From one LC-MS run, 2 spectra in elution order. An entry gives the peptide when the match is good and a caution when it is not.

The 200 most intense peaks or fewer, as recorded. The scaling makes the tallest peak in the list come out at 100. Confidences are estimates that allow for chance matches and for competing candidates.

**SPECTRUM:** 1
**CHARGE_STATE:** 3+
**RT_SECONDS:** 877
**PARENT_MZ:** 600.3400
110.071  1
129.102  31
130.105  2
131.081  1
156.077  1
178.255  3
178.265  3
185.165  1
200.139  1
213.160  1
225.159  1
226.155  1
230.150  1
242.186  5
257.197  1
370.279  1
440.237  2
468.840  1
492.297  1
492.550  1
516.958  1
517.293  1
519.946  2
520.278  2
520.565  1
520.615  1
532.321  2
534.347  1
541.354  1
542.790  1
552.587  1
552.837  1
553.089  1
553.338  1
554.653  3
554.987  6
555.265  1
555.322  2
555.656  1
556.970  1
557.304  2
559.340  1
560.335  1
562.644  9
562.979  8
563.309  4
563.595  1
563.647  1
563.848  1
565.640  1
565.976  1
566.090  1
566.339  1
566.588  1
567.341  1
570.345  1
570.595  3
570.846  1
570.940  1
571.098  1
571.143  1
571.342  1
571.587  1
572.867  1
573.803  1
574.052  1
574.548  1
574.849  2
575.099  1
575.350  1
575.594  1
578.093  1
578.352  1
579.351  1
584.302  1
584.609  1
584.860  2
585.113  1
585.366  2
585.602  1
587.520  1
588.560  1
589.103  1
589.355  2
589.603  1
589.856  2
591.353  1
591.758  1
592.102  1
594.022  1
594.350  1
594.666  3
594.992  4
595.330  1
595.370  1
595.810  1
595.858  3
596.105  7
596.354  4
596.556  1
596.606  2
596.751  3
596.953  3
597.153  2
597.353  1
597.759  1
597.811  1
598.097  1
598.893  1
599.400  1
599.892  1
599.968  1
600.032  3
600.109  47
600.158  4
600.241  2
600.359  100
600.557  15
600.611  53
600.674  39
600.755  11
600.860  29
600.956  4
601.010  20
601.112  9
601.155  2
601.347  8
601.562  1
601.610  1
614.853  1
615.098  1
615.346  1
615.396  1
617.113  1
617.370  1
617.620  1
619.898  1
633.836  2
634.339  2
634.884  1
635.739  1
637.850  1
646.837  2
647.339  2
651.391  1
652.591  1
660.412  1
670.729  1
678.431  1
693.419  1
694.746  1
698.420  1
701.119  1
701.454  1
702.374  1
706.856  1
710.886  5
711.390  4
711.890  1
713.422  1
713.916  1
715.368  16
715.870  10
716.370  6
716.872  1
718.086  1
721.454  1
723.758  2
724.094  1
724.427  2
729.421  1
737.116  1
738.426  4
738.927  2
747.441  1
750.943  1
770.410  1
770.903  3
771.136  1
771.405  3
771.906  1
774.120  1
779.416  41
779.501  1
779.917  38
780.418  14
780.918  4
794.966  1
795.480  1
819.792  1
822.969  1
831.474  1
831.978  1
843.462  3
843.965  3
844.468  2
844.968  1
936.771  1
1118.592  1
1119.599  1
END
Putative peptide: LKKYVRAEQKDRQH
ID confidence: 99%
Elemental formula: C78H131N27O22
Matched intensity: 26%
Species: Homo sapiens
Precursor neutral mass: 1797.998 Da
What each peak is: 110.07 H immonium, 156.08 y1, 225.16 b2-NH3, 242.19 b2, 370.28 b3, 440.24 y3, 519.95 y12^3, 520.28 y12^3 13C, 520.62 y12^3 13C2, 555.27 y4, 562.64 y13^3, 562.98 y13^3 13C, 563.31 y13^3 13C2, 563.65 y13^3 13C3, 584.30 y9^2, 594.67 parent-NH3^3, 633.84 y10^2, 634.34 y10^2 13C, 706.86 y11-NH3^2, 715.37 y11^2, 715.87 y11^2 13C, 716.37 y11^2 13C2, 716.87 y11^2 13C3, 770.41 y12-H2O^2, 770.90 y12-NH3^2, 771.41 y12-NH3^2 13C, 771.91 y12-NH3^2 13C2, 779.42 y12^2, 779.92 y12^2 13C, 780.42 y12^2 13C2, 780.92 y12^2 13C3, 843.46 y13^2, 843.97 y13^2 13C, 844.47 y13^2 13C2, 844.97 y13^2 13C3

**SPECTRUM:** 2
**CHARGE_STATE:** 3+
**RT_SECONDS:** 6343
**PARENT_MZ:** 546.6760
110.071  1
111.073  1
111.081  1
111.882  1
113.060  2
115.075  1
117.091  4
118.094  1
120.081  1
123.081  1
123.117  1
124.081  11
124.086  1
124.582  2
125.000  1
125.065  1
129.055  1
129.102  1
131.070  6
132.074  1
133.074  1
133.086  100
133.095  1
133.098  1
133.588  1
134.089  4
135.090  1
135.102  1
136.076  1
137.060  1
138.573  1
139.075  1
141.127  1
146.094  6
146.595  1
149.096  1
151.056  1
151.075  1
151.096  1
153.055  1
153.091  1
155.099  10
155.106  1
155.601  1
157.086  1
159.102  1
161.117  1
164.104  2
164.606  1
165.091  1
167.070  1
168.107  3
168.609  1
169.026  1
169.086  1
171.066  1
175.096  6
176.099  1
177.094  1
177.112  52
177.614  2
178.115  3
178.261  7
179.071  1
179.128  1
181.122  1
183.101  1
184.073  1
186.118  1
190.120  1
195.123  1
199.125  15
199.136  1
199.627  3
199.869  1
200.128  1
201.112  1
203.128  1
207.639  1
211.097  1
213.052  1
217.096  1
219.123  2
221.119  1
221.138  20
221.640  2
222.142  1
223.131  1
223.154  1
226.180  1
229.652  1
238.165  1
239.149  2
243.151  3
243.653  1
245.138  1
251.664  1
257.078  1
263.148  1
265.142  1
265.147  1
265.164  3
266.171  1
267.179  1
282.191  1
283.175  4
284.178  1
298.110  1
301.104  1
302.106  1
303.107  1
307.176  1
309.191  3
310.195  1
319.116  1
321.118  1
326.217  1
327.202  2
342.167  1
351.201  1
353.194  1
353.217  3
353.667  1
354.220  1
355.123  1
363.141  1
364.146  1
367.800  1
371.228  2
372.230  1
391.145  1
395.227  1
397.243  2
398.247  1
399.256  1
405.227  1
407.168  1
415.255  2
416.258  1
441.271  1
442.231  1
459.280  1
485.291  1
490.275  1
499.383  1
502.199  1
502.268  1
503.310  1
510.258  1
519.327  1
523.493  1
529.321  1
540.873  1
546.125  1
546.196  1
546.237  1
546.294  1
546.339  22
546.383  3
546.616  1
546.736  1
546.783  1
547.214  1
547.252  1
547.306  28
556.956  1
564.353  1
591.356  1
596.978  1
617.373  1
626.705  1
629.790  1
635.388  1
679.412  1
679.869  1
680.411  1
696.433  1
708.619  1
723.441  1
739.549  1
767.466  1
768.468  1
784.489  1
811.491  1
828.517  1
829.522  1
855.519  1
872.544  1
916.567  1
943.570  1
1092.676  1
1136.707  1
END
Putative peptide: unidentified
Precursor neutral mass: 1637.006 Da

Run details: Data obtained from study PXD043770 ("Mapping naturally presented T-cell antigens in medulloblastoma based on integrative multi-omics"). Origin (species): Homo sapiens. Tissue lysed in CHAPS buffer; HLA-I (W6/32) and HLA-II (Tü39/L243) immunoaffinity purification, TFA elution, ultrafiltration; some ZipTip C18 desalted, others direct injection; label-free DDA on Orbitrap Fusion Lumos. Recorded for this sample: material: brain tumor tissue; clinical group: medulloblastoma; extract: HLA class II immunoprecipitation (Tü39 and L243). Digestion protocol: none (no protease). MS/MS on Orbitrap Fusion Lumos, fragmentation by HCD.